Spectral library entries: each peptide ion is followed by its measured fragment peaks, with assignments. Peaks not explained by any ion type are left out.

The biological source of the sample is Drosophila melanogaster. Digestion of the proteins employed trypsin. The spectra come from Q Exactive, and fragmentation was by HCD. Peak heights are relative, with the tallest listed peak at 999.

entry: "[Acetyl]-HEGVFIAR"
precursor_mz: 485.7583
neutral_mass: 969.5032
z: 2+
msms:
- [152.08, 999, "a1"]
- [662.40, 840, "y6"]
- [791.44, 519, "y7"]
- [110.07, 494, "imm H"]
- [175.12, 488, "y1"]
- [120.08, 438, "imm F"]
- [291.11, 314, "b2-H2O"]
- [180.08, 250, "b1"]
- [309.12, 205, "b2"]
- [476.75, 192, "precursor-H2O 2+"]
- [506.31, 159, "y4"]
- [304.16, 151, "int(GVF)"]
- [281.12, 108, "a2"]
- [246.16, 106, "y2"]
- [229.13, 90, "y2-NH3"]
- [158.09, 84, "y1-NH3"]
- [102.06, 78, "imm E"]
- [112.09, 66, "imm R-NH3"]
- [348.13, 61, "b3-H2O"]
- [359.24, 50, "y3"]
- [465.21, 49, "b4"]
- [605.38, 45, "y5"]
- [366.14, 43, "b3"]
Posterior probability: 90%